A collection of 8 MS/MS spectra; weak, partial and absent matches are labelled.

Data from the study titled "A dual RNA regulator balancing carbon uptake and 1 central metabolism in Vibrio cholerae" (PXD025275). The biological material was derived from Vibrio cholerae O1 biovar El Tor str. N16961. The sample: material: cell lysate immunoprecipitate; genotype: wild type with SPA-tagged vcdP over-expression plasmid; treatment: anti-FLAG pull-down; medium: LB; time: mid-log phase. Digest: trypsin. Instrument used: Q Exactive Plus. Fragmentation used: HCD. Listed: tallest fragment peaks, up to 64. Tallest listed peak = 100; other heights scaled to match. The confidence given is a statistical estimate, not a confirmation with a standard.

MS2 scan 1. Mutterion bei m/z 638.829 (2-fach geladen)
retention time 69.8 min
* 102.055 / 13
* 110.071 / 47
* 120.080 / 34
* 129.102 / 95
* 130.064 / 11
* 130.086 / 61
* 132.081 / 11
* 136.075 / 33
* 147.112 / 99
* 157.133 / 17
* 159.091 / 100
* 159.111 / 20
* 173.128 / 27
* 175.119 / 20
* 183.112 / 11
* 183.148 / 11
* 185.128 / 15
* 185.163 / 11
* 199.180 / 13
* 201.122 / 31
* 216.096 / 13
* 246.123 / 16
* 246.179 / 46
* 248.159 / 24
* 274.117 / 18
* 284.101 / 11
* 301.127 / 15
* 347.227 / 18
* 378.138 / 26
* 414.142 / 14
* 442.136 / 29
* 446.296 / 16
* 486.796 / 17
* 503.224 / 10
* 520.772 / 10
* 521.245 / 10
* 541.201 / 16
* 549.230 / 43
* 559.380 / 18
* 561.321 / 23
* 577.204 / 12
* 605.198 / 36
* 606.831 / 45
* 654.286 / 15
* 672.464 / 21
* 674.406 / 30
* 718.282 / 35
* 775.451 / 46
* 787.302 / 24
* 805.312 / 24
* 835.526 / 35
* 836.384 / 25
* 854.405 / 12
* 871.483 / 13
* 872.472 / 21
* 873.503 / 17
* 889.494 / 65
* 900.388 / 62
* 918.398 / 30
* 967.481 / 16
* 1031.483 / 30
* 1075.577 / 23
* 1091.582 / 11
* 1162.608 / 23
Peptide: (fo)-M(ox)EHYISLLVK
Estimated probability: 0.55
Close rivals: (fo)-MEH(ox)YISLLVK 0.25
Peak annotations (best match): 147.11: y1 | 246.18: y2 | 559.38: y5 | 672.46: y6 | 835.53: y7 | 486.80: y8^2 | 442.14: b3 | 605.20: b4 | 718.28: b5 | 805.31: b6 | 918.40: b7 | 1031.48: b8 | 129.10: y1-H2O | 130.09: y1-NH3 | 378.14: b3-CH4SO | 541.20: b4-CH4SO | 654.29: b5-CH4SO | 787.30: b6-H2O | 854.41: b7-CH4SO | 900.39: b7-H2O | 967.48: b8-CH4SO | 414.14: a3 | 577.20: a4 | 606.83: precursor-CH4SO^2 | 102.06: E immonium | 110.07: H immonium | 136.08: Y immonium

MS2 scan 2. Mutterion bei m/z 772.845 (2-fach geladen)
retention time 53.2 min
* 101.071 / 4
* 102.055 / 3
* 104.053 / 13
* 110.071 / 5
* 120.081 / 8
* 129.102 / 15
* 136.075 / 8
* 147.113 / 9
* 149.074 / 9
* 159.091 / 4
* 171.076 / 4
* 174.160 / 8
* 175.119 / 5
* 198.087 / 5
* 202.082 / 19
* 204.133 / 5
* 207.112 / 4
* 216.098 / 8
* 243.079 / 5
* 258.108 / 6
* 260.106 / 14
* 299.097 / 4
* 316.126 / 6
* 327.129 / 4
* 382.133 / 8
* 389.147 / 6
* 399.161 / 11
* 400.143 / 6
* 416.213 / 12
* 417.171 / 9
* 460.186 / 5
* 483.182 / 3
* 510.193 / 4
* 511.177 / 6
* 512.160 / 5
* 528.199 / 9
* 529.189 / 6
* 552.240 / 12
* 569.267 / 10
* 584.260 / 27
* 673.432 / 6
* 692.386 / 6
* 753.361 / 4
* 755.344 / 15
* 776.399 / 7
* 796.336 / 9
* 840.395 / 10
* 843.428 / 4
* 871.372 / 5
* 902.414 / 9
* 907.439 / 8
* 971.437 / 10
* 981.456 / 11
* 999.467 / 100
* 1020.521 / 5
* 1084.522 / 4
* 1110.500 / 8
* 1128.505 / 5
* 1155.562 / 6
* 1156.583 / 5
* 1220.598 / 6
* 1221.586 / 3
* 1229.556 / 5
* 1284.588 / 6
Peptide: SNNTEPFWH(ox)PDGK
Estimated probability: 0.75
Close rivals: none found
Peak annotations: 147.11: y1 | 204.13: y2 | 416.21: y4 | 569.27: y5 | 755.34: y6 | 902.41: y7 | 999.47: y8 | 1128.51: y9 | 1229.56: y10 | 202.08: b2 | 316.13: b3 | 417.17: b4 | 129.10: y1-H2O | 552.24: y5-NH3 | 981.46: y8-H2O | 1110.50: y9-H2O | 299.10: b3-NH3 | 399.16: b4-H2O | 400.14: b4-NH3 | 528.20: b5-H2O | 529.19: b5-NH3 | 198.09: int NT-H2O | 216.10: int NT | 584.26: int PFWH(ox) | 796.34: int PFWH(ox)PD | 102.06: E immonium | 110.07: H immonium | 120.08: F immonium | 159.09: W immonium

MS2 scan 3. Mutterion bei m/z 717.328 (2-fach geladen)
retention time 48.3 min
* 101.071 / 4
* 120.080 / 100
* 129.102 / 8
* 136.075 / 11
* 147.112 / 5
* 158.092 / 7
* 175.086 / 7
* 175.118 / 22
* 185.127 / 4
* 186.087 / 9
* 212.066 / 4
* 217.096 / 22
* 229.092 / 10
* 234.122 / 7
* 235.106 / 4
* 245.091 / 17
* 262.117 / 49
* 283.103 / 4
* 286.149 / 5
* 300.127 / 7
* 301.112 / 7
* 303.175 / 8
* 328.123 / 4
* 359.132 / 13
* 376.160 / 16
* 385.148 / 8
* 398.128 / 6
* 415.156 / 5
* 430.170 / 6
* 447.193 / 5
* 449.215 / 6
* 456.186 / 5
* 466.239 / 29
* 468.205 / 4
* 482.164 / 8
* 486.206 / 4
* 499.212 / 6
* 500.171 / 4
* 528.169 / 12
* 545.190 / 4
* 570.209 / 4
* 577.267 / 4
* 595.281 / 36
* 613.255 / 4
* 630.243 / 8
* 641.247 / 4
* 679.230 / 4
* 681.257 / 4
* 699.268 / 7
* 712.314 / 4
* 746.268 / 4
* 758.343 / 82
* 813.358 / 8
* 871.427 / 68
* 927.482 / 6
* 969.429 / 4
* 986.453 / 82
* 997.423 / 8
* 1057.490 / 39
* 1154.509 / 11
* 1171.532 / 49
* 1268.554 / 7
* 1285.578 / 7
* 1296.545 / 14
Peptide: FNNADLYEYQR at M+1
Estimated probability: 0.99
Close rivals: none found
PTMs: none; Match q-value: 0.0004
Peak annotations: 175.12: y1 | 303.18: y2 | 466.24: y3 | 595.28: y4 | 758.34: y5 | 871.43: y6 | 986.45: y7 | 1057.49: y8 | 1171.53: y9 | 1285.58: y10 | 262.12: b2 | 376.16: b3 | 447.19: b4 | 158.09: y1-NH3 | 286.15: y2-NH3 | 449.22: y3-NH3 | 577.27: y4-H2O | 969.43: y7-NH3 | 1154.51: y9-NH3 | 1268.55: y10-NH3 | 245.09: b2-NH3 | 359.13: b3-NH3 | 430.17: b4-NH3 | 234.12: a2 | 186.09: int NA | 229.09: int NN | 300.13: int NNA | 301.11: int NAD | 415.16: int NNAD | 101.07: Q immonium | 120.08: F immonium | 136.08: Y immonium

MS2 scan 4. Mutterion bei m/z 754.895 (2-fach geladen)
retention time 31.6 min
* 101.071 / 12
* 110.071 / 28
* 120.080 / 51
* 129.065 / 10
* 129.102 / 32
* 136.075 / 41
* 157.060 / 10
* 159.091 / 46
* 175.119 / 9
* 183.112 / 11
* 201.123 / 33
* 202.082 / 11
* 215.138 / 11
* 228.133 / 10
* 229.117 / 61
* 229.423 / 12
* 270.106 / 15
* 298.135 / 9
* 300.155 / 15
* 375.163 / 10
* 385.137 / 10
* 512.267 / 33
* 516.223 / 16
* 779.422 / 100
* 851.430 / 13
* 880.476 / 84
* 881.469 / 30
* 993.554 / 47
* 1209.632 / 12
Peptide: IDASELTPAVTTYK
Estimated probability: 0.90
Close rivals: none found
PTMs: none; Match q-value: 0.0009
Peak annotations: 512.27: y4 | 779.42: y7 | 880.48: y8 | 993.55: y9 | 1209.63: y11 | 229.12: b2 | 300.16: b3 | 516.22: b5 | 129.10: y1-H2O | 201.12: a2 | 215.14: int LT | 136.08: Y immonium

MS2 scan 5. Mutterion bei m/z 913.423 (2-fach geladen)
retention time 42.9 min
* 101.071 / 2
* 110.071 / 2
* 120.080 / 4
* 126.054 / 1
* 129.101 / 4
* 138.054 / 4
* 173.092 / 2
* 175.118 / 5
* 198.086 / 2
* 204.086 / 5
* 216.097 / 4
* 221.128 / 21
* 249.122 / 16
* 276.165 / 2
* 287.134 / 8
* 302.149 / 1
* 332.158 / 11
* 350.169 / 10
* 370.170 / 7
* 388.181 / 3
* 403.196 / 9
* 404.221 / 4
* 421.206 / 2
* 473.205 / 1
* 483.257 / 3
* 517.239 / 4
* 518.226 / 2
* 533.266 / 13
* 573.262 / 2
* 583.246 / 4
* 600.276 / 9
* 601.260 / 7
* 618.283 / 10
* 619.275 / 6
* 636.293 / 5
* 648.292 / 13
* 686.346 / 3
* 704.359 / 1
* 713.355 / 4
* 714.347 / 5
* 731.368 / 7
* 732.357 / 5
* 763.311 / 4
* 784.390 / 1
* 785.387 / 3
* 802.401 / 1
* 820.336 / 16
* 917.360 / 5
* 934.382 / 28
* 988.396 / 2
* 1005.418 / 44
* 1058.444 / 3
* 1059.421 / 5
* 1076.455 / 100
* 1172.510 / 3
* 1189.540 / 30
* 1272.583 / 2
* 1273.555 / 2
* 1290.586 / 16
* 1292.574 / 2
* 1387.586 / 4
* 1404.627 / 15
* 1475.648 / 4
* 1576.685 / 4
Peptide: TFTANTIAANGDDEQTR at M+1
Estimated probability: 0.99
Close rivals: none found
PTMs: none; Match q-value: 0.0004
Peak annotations: 175.12: y1 | 276.17: y2 | 404.22: y3 | 533.27: y4 | 648.29: y5 | 763.31: y6 | 820.34: y7 | 934.38: y8 | 1005.42: y9 | 1076.46: y10 | 1189.54: y11 | 1290.59: y12 | 1404.63: y13 | 249.12: b2 | 350.17: b3 | 421.21: b4 | 636.29: b6 | 1292.57: b13 | 917.36: y8-NH3 | 988.40: y9-NH3 | 1058.44: y10-H2O | 1059.42: y10-NH3 | 1172.51: y11-NH3 | 1272.58: y12-H2O | 1273.56: y12-NH3 | 332.16: b3-H2O | 403.20: b4-H2O | 517.24: b5-H2O | 518.23: b5-NH3 | 618.28: b6-H2O | 619.28: b6-NH3 | 731.37: b7-H2O | 732.36: b7-NH3 | 802.40: b8-H2O | 221.13: a2 | 173.09: int TA | 198.09: int NT-H2O | 216.10: int NT | 287.13: int TAN | 388.18: int TANT | 101.07: Q immonium | 120.08: F immonium

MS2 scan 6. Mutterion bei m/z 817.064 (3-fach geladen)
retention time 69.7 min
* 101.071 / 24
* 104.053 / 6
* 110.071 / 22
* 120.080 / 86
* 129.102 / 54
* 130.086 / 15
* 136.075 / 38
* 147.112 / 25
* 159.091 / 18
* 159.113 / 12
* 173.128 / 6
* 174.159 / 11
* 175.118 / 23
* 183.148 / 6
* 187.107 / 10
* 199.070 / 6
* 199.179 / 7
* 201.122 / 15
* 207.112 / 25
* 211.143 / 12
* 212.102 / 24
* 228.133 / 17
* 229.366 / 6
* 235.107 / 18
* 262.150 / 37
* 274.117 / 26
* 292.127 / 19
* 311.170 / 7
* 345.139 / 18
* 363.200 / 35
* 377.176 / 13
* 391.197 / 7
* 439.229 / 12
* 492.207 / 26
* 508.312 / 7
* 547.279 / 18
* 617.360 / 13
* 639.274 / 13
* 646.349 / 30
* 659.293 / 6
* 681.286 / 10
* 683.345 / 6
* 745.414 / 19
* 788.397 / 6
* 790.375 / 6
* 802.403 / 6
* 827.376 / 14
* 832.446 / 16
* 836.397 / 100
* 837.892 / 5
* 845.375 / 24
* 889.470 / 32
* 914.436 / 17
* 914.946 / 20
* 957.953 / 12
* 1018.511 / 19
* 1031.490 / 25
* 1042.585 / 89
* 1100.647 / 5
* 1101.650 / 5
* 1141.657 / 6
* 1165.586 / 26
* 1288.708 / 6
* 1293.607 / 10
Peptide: VQGSSEAWPNVQFEGSVVAVDSR at M+1
Estimated probability: 0.99
Close rivals: none found
PTMs: none; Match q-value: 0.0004
Peak annotations: 175.12: y1 | 262.15: y2 | 377.18: y3 | 547.28: y5 | 646.35: y6 | 745.41: y7 | 832.45: y8 | 889.47: y9 | 1018.51: y10 | 1165.59: y11 | 802.40: y15^2 | 228.13: b2 | 659.29: b7 | 845.38: b8 | 311.17: int PNV | 439.23: int PNVQ | 101.07: Q immonium | 120.08: F immonium | 159.09: W immonium

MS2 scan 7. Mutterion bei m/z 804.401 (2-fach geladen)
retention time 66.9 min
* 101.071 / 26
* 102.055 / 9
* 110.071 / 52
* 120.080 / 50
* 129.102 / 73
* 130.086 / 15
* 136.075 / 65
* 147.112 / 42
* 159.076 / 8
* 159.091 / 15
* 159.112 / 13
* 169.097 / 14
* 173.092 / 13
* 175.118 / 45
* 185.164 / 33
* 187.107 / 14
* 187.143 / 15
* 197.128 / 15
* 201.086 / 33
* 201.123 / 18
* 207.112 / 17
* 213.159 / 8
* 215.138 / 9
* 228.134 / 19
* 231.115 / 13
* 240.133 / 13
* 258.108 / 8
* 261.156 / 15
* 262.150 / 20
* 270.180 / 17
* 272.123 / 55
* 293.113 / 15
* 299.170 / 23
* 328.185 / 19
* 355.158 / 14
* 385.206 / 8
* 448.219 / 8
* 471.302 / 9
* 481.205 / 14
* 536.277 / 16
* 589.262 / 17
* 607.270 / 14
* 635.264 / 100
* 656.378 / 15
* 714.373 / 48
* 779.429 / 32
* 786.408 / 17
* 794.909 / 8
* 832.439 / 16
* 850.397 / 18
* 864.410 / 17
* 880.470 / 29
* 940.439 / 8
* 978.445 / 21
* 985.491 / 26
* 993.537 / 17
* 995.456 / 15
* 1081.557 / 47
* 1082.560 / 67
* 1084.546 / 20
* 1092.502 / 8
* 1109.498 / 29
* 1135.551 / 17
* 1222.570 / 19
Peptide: AEALLNMNDVQFNK at M+1
Estimated probability: 0.99
Close rivals: none found
PTMs: none; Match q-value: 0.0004
Peak annotations: 147.11: y1 | 261.16: y2 | 536.28: y4 | 864.41: y7 | 995.46: y8 | 1109.50: y9 | 1222.57: y10 | 201.09: b2 | 272.12: b3 | 385.21: b4 | 129.10: y1-H2O | 130.09: y1-NH3 | 173.09: a2 | 101.07: Q immonium | 102.06: E immonium | 120.08: F immonium

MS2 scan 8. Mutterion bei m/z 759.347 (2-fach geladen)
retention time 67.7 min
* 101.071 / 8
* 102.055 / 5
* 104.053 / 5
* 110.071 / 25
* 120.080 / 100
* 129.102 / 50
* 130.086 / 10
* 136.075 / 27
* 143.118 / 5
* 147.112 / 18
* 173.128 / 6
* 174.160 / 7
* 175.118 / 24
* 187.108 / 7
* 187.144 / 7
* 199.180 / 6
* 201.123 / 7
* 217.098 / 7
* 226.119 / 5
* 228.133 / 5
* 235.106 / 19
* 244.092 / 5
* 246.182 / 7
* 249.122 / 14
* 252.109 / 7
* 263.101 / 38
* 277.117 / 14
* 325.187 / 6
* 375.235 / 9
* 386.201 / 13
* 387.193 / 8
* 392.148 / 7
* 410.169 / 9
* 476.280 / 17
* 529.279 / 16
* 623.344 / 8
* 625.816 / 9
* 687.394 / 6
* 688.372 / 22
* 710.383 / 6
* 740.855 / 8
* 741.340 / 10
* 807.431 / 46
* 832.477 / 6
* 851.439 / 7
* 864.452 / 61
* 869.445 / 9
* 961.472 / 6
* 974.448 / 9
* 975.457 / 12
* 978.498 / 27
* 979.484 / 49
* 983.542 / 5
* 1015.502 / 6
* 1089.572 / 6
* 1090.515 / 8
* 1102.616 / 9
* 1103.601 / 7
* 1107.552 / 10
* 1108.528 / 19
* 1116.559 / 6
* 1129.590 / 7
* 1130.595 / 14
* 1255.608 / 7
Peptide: FDFEN(deam)GPSFTTVR
Estimated probability: 0.98
Close rivals: none found
PTMs: deamidation on N5; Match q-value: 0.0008
Peak annotations: 175.12: y1 | 375.24: y3 | 476.28: y4 | 623.34: y5 | 710.38: y6 | 807.43: y7 | 864.45: y8 | 979.48: y9 | 1108.53: y10 | 1255.61: y11 | 263.10: b2 | 410.17: b3 | 961.47: y9-H2O | 1090.52: y10-H2O | 235.11: a2 | 173.13: int TV-CO | 201.12: int TV | 249.12: int FT | 277.12: int FE | 102.06: E immonium | 120.08: F immonium